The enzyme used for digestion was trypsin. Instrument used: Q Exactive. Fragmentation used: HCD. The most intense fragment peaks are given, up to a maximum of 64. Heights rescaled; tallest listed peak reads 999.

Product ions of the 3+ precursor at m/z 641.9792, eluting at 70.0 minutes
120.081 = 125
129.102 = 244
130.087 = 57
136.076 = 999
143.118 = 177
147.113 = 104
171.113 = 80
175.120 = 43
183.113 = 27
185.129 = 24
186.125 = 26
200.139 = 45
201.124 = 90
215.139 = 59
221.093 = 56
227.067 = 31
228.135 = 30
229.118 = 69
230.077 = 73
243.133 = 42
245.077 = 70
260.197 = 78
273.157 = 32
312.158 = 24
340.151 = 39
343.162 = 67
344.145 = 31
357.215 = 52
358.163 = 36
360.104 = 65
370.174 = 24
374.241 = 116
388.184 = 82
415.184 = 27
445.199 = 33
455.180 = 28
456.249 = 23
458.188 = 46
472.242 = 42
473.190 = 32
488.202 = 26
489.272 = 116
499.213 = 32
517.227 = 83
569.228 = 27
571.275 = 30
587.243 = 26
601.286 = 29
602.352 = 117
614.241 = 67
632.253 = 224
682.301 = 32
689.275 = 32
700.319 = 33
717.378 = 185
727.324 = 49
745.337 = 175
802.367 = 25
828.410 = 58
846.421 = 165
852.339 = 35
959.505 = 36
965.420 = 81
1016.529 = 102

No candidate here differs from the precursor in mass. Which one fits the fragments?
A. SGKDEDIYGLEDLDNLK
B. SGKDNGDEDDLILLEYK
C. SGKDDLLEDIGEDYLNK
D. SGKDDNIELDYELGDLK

A
b and y ion matches: 15 for A, 3 for B, 4 for C and 4 for D.

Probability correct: 99%
Ion assignments:
y1: 147.113
y2: 260.197
y3: 374.241
y4: 489.272
y5: 602.352
y6: 717.378
y7: 846.421
y8: 959.505
y9: 1016.529
b3: 273.157
b4: 388.184
b5: 517.227
b6: 632.253
b7: 745.337
b9: 965.420
y1-H2O: 129.102
y1-NH3: 130.087
y3-NH3: 357.215
y4-NH3: 472.242
y7-H2O: 828.410
b4-H2O: 370.174
b5-H2O: 499.213
b6-H2O: 614.241
b7-H2O: 727.324
internal GL-CO: 143.118
internal GL: 171.113
internal GK: 186.125
internal NL-CO: 200.139
internal DI-CO: 201.124
internal LE-CO: 215.139
internal YG: 221.093
internal DE-H2O: 227.067
internal NL: 228.135
internal DI: 229.118
internal DN: 230.077
internal LE: 243.133
internal DE: 245.077
internal EDI-H2O: 340.151
internal LDN: 343.162
internal DLD: 344.145
internal EDI: 358.163
internal DED: 360.104
internal GLED: 415.184
internal LDNL: 456.249
internal DLDN: 458.188
internal DEDI: 473.190
internal KDED: 488.202
imm. Y: 136.076